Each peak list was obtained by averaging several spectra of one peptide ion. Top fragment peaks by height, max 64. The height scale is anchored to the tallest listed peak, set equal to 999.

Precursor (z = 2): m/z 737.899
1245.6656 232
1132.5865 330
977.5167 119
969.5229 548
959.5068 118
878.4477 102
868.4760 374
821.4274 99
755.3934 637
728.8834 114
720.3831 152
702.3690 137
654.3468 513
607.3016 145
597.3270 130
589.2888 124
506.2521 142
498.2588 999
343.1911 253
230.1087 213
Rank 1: TQLYTLTGVPPER, confident, 99%
Theoretical neutral mass: 1473.7827 Da
Intensity explained: 100%
Residues the ladder does not order: T1-Q2, P10-R13
Annotation: 498.2588 [y4] | 597.3270 [y5 +V] | 654.3468 [y6 +G] | 755.3934 [y7 +T] | 868.4760 [y8 +L] | 969.5229 [y9 +T] | 1132.5865 [y10 +Y] | 1245.6656 [y11 +L] | 230.1087 [b2 +TQ] | 343.1911 [b3 +L] | 506.2521 [b4 +Y] | 607.3016 [b5 +T] | 720.3831 [b6 +L] | 821.4274 [b7 +T] | 878.4477 [b8 +G] | 977.5167 [b9 +V] | 589.2888 [b5-18] | 702.3690 [b6-18] | 959.5068 [b9-18] | 728.8834 [precursor-18(2+)]

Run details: Sampled organism(s): Zea mays. Fragment ions were generated by CID.